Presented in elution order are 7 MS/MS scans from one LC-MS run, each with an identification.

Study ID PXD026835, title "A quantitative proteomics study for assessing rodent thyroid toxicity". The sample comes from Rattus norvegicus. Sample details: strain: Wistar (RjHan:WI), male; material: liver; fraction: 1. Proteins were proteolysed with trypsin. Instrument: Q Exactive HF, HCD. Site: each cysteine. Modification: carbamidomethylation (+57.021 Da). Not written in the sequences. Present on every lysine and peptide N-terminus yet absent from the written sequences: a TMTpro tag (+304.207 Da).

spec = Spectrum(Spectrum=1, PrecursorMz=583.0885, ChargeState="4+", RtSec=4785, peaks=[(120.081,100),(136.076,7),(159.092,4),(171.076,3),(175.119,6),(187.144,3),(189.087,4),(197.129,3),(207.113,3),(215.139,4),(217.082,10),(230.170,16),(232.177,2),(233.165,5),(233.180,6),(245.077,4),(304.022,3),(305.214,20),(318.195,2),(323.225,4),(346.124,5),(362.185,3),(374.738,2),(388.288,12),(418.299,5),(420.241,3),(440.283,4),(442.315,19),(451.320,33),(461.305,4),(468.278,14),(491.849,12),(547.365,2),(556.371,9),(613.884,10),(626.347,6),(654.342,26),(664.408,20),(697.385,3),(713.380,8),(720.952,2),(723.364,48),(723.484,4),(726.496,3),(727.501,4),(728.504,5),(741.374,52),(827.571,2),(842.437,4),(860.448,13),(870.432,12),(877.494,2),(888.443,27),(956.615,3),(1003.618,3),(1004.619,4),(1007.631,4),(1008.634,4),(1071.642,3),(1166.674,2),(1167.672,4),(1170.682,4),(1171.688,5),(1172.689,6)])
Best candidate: YDASFITDEVKK isolated at M+1
Confidence: 0.99
What each peak is:
imm(F) 120.081
imm(Y) 136.076
internal-IT-CO 187.144
internal-TD-CO 189.087
internal-IT-H2O 197.129
internal-IT 215.139
internal-TD 217.082
internal-DE 245.077
cleaved tag 305.214
internal-TDE 346.124
a1 440.283
y2(2+) 442.315
y1 451.320
b1 468.278
y3(2+) 491.849
y4-H2O(2+) 547.365
y4(2+) 556.371
y5(2+) 613.884
a3 626.347
b3 654.342
y6(2+) 664.408
a4 713.380
y7(2+) 720.952
b4-H2O 723.364
b4 741.374
a5 860.448
b5-H2O 870.432
b5 888.443

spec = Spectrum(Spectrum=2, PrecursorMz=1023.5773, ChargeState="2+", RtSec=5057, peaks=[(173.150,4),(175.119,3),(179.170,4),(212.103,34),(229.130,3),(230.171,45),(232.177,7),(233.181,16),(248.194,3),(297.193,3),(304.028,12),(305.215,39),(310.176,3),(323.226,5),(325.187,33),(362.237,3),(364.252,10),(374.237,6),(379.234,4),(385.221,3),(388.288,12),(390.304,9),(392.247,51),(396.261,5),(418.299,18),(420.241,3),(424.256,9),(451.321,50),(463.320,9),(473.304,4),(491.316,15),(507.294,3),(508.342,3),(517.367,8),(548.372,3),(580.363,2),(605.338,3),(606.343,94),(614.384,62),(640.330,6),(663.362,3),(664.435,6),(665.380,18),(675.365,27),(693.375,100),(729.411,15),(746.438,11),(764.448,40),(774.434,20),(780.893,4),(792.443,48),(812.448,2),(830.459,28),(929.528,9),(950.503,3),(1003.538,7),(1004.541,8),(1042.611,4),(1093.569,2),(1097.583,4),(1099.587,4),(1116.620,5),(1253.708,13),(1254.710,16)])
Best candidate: SVDSVPNLVTDYK isolated at M+1
Confidence: 0.99
What each peak is:
internal-PN 212.103
cleaved tag 305.215
internal-PNL 325.187
a1 364.252
b1 392.247
internal-VPNL 424.256
y1 451.321
a2 463.320
b2-H2O 473.304
b2 491.316
b3 606.343
y2 614.384
internal-PNLVTD 640.330
a4 665.380
b4-H2O 675.365
b4 693.375
y3 729.411
a5 764.448
b5-H2O 774.434
b5 792.443
y4-H2O 812.448
y4 830.459
y5 929.528
b7 1003.538
b7 iso1 1004.541
y6 1042.611
b8-NH3 1099.587
b8 1116.620
y8 1253.708
y8 iso1 1254.710

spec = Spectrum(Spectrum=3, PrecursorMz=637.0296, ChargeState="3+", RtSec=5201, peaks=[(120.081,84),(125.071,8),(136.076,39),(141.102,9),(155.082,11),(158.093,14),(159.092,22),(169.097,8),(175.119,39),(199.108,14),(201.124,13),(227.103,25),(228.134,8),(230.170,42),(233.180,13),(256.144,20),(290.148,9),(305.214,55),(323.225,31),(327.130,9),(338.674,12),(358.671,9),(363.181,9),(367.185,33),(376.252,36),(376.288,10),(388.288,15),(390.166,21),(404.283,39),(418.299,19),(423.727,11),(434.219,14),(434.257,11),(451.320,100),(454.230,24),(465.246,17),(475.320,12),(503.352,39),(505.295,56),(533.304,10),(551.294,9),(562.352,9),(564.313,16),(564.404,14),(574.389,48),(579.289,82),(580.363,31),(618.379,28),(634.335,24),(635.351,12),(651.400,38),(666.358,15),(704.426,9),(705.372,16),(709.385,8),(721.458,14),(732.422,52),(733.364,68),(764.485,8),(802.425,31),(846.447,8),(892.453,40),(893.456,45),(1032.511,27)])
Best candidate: CNPGLADLIAEK
Confidence: 0.99
What each peak is:
cleaved tag 305.214
y1 451.320
internal-PGLAD 454.230
b1 465.246
a2 551.294
y2-H2O 562.352
b2 579.289
y2 580.363
y3 651.400
a4 705.372
b4 733.364
y4 764.485
b5 846.447
b7 1032.511

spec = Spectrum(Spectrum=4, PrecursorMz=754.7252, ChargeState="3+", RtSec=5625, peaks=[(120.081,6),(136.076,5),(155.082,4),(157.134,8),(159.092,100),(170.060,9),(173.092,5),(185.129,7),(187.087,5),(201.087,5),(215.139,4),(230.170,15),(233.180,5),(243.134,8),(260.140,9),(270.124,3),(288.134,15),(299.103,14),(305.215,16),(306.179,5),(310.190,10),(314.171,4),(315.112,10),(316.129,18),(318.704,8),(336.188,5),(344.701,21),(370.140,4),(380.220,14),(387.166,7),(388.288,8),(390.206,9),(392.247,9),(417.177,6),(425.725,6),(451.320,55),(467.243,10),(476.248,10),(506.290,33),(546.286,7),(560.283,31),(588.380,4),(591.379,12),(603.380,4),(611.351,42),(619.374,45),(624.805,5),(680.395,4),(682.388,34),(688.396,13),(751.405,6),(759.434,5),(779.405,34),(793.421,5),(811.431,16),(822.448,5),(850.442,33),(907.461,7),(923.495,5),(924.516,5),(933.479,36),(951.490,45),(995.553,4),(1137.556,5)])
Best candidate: SNLCATWEALEACK isolated at M+1
Confidence: 0.99
What each peak is:
internal-AT-H2O 155.082
internal-AL-CO 157.134
imm(W) 159.092
internal-AT 173.092
internal-AL 185.129
internal-EA 201.087
internal-LE-CO 215.139
internal-LE 243.134
internal-TW-CO 260.140
internal-TW-H2O 270.124
internal-TW 288.134
cleaved tag 305.215
y2(2+) 306.179
internal-EAL 314.171
internal-WE 316.129
internal-WEA 387.166
b1 392.247
internal-TWE 417.177
y1 451.320
b2 506.290
a3 591.379
y2 611.351
b3 619.374
y3 682.388
a4 751.405
b4 779.405
y4-H2O 793.421
y4 811.431
a5 822.448
b5 850.442
a6 923.495
y5 924.516
b6-H2O 933.479
b6 951.490
y6 995.553

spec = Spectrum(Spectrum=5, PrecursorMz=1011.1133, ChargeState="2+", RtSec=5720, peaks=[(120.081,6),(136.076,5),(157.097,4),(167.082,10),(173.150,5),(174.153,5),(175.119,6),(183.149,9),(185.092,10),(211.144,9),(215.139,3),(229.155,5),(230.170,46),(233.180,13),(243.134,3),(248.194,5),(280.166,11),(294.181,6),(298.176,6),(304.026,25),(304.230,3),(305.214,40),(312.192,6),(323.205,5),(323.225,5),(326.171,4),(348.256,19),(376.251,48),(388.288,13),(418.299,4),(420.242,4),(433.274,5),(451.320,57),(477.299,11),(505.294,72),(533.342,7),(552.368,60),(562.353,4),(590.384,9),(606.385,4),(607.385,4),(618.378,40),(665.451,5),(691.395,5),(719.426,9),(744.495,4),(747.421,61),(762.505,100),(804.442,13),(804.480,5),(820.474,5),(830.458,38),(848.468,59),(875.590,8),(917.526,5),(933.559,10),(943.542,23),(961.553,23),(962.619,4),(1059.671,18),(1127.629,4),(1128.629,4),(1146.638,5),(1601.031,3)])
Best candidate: AELETLPSLPITK isolated at M+1
Confidence: 0.99
What each peak is:
internal-PS-CO 157.097
internal-PS-H2O 167.082
internal-LP-CO 183.149
internal-PS 185.092
internal-LP 211.144
internal-TL 215.139
internal-EL 243.134
internal-LPS-H2O 280.166
internal-TLP-H2O 294.181
internal-LPS 298.176
cleaved tag 305.214
internal-TLP 312.192
a1 348.256
b1 376.251
y1 451.320
a2 477.299
b2 505.294
y2 552.368
a3 590.384
b3 618.378
y3 665.451
a4 719.426
y4-H2O 744.495
b4 747.421
y4 762.505
a5 820.474
b5-H2O 830.458
b5 848.468
y5 875.590
a6 933.559
b6-H2O 943.542
b6 961.553
y6 962.619
y7 1059.671
b8-H2O 1127.629
b8-H2O iso1 1128.629

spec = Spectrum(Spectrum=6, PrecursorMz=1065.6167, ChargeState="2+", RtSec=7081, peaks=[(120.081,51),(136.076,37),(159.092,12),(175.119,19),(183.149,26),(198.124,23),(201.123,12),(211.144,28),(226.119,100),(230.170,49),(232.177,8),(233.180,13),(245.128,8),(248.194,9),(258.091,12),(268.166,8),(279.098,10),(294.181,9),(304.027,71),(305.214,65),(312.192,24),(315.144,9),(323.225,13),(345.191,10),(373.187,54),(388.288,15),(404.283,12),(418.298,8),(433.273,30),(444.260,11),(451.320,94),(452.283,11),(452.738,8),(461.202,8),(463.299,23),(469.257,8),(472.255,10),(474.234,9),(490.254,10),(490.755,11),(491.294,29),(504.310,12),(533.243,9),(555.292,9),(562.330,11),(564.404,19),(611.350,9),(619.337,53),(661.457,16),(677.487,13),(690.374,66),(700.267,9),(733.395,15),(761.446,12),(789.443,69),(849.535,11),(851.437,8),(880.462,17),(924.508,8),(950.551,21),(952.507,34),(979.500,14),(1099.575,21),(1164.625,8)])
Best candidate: WAGGGFLSTVGDLLK isolated at M+1
Confidence: 0.99
What each peak is:
imm(F) 120.081
imm(W) 159.092
cleaved tag 305.214
y1 451.320
a1 463.299
b1 491.294
b2 562.330
y2 564.404
y3 677.487
b5 733.395
y5 849.535
b6 880.462

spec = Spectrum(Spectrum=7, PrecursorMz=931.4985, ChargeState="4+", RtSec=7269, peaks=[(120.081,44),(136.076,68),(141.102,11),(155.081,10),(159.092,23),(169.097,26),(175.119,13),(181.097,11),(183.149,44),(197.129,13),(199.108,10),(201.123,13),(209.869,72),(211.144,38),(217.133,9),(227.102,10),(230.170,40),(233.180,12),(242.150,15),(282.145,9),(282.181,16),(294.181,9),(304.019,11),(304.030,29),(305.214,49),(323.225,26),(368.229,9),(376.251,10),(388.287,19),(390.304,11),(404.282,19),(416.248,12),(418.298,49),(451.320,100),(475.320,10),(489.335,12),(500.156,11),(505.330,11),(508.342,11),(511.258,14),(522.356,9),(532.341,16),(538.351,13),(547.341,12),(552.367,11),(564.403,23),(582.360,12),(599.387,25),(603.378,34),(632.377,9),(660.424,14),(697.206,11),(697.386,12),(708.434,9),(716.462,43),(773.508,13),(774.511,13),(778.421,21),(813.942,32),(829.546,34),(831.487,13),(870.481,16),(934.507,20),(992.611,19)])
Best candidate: VQALIYPALQALDM(ox)NVPSQQENSQYPLLTR isolated at M+2
Confidence: 0.85
Also possible: something else, probability 0.15
What each peak is:
imm(Y) 136.076
y1 175.119
internal-PAL 282.181
cleaved tag 305.214
b1 404.282
b2 532.341
y5-NH3 582.360
y5 599.387
b3 603.378
b4 716.462
b5 829.546
b6 992.611